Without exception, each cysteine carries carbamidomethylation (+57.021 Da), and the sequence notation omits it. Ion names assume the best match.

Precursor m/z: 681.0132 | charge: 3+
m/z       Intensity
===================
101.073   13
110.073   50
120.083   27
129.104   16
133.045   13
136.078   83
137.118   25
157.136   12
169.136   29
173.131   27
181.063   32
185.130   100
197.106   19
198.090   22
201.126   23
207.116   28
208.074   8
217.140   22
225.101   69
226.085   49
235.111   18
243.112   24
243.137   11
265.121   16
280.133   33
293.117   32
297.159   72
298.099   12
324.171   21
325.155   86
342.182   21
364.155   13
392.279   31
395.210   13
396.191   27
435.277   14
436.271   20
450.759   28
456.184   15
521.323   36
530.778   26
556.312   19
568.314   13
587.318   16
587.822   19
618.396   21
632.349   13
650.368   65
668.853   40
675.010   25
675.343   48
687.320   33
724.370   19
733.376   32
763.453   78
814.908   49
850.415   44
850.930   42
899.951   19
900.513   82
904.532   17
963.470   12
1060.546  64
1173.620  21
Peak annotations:
325.155 → b3-NH3
136.078 → imm. Y
225.101 → b2-H2O
814.908 → y12 2+
226.085 → b2-NH3
675.343 → p-NH3 3+
687.320 → b6-NH3
733.376 → y11 2+
396.191 → b4-NH3
675.010 → p-H2O 3+
243.112 → b2
342.182 → b3
324.171 → b3-H2O
899.951 → y14 2+
587.822 → y9 2+
724.370 → y11-H2O 2+
632.349 → y5
101.073 → a1
395.210 → b4-H2O
963.470 → b8-NH3
Match: QNVAYQYLCRLEEAKR
Probability correct: 90%
Molecular formula: C88H141N27O27S | Precursor mass error: -1.6 ppm | Matched intensity: 33% | Cleavages seen: 6 of 15 | Source protein: Ras GTPase-activating-like protein IQGAP3 (IQGAP3, Q86VI3) | Position in protein: 27-42 | Neutral mass: 2040.018 Da | Residues whose order the peaks leave open: Q1-N2, Q6-Y7, L8-L11, E12-R16

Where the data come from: In terms of species, the sample is from Homo sapiens. Peptides were generated by digestion with trypsin. Note that fragmentation was by HCD.